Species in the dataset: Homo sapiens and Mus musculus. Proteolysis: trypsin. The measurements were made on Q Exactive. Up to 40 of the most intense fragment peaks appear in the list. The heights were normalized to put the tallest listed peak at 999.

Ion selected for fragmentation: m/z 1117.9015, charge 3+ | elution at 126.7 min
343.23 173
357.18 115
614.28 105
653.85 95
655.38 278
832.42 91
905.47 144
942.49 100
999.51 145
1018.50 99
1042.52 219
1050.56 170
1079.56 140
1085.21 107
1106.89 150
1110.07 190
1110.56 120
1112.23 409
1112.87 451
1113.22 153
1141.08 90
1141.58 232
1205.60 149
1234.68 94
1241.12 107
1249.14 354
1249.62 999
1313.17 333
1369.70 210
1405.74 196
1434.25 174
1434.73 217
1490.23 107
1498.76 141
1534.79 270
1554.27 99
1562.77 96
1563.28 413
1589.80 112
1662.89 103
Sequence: VQEQELKSEFEQNLSEKLSEQELQFRR (90%)
Mods: none; Elemental formula: C144H231N41O51; Error: +2.5 ppm; Cleavages seen: 8 of 26; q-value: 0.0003
Assignments: b(3) at 357.18 | b(5) at 614.28 | b(8) at 942.49 | precursor-NH3^3 at 1112.23 | y(18)^2 at 1141.08 | y(18)^2 isotope at 1141.58 | y(19)^2 at 1205.60 | y(20)^2 at 1249.14 | y(21)^2 at 1313.17 | y(22)^2 at 1369.70 | y(23)^2 at 1434.25 | y(25)-NH3^2 at 1554.27 | y(25)^2 at 1562.77